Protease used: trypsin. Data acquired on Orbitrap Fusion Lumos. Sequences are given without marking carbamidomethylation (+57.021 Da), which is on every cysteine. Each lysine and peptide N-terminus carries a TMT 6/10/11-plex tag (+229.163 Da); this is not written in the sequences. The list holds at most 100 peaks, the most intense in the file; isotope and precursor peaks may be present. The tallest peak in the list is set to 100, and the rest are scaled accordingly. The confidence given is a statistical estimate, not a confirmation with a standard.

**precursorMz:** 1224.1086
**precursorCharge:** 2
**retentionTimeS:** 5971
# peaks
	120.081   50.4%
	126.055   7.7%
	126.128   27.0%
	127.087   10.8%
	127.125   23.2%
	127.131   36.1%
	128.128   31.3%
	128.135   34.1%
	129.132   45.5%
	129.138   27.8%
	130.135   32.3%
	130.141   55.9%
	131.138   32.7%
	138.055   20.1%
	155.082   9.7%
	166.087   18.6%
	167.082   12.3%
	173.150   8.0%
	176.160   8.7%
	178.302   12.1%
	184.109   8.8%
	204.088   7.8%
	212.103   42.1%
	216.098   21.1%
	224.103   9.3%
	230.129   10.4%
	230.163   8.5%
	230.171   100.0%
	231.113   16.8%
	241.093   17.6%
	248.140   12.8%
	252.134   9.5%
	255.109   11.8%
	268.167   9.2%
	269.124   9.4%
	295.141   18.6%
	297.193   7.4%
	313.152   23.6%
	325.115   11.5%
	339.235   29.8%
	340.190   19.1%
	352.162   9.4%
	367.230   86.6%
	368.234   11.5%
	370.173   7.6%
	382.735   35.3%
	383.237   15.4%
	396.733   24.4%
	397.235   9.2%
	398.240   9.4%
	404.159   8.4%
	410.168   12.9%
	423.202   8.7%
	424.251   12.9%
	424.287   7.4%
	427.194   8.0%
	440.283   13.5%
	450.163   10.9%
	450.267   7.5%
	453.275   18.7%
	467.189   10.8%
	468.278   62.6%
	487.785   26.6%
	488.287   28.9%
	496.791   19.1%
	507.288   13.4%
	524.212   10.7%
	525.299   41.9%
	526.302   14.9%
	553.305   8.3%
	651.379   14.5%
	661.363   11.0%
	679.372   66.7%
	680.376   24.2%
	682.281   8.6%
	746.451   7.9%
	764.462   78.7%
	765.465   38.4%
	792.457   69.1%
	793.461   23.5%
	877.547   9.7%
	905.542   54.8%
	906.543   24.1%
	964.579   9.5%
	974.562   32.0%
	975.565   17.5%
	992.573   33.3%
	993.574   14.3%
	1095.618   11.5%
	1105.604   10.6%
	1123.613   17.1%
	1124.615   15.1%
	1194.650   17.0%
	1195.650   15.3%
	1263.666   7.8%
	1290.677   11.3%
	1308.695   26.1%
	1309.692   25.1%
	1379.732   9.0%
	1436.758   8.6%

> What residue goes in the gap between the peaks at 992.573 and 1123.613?
The peaks are 131.040 apart, matching methionine (M) with residue mass 131.040.

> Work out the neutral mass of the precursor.
That works out to 2446.203 Da: (m/z − 1.00728) × 2.

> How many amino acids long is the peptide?
The peptide has 22 residues.

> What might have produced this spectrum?
HTGPGILSMANAGPNTNGSQFF [0.99]

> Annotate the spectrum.
immonium F (120.081) | reporter ion (126.128) | internal GP-CO (127.087) | reporter ion (127.125) | reporter ion (127.131) | reporter ion (128.128) | reporter ion (128.135) | reporter ion (129.132) | reporter ion (129.138) | reporter ion (130.135) | reporter ion (130.141) | reporter ion (131.138) | internal GP (155.082) | y1 (166.087) | internal PN-CO (184.109) | internal PN (212.103) | internal NT (216.098) | cleaved tag (230.171) | internal PGI (268.167) | internal GPN (269.124) | y2 (313.152) | a1 (339.235) | b1 (367.230) | b1+i (368.234) | internal GPNT (370.173) | internal SMAN (404.159) | y3-H2O (423.202) | internal PNTN (427.194) | a2 (440.283) | b2-H2O (450.267) | b2 (468.278) | b3-H2O (507.288) | b3 (525.299) | b3+i (526.302) | a5 (651.379) | b5-H2O (661.363) | b5 (679.372) | b5+i (680.376) | y6-NH3 (682.281) | a6 (764.462) | a6+i (765.465) | b6 (792.457) | b6+i (793.461) | a7 (877.547) | b7 (905.542) | b7+i (906.543) | a8 (964.579) | b8-H2O (974.562) | b8-H2O+i (975.565) | b8 (992.573) | b8+i (993.574) | a9 (1095.618) | b9-H2O (1105.604) | b9 (1123.613) | b9+i (1124.615) | b10 (1194.650) | b10+i (1195.650) | b11-H2O (1290.677) | b11 (1308.695) | b11+i (1309.692) | b12 (1379.732) | b13 (1436.758)

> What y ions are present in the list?
y1 and y2.

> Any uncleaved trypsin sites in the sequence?
No missed cleavages.